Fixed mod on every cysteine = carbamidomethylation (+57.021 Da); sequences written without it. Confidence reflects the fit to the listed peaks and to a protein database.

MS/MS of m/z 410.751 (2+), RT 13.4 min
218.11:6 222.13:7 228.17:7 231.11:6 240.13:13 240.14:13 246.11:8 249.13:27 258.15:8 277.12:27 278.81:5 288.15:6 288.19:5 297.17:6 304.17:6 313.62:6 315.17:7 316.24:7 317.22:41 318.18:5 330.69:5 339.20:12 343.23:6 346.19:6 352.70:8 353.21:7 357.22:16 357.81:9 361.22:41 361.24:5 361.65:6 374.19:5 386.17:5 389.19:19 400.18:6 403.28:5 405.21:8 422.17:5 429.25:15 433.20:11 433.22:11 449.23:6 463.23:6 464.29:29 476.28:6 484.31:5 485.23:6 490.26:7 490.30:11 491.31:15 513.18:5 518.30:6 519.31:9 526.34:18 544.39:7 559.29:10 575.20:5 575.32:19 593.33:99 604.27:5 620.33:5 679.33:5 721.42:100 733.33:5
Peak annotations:
- b2, 228.17
- internal EF-CO, 249.13
- internal KE, 258.15
- internal EF, 277.12
- y5²⁺, 297.17
- y3, 317.22
- internal FIG, 318.18
- b3-H2O, 339.20
- y6-NH3²⁺, 352.70
- b3, 357.22
- y6²⁺, 361.22
- internal KEF, 405.21
- y4, 464.29
- internal KEFI, 518.30
- y5-H2O, 575.32
- y5, 593.33
- y6, 721.42
Leading candidate: VKEFIGK
Est. probability: 0.85
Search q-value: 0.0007; Source protein: Hypothetical sulfate ABC transporter, sulfate-binding protein (BruAb1_1330, Q57CH1); Location: 178-184; Organism: Brucella abortus; Residues whose order the peaks leave open: I5-K7

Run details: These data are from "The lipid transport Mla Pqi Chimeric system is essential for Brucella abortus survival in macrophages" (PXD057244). The sample originates from Brucella abortus. Recorded for this sample: material: cell lysate; extract: Strep-tag affinity pull-down of MpcA (MagStrep XT beads). The proteins had been digested by trypsin. The instrument in this experiment was timsTOF Pro.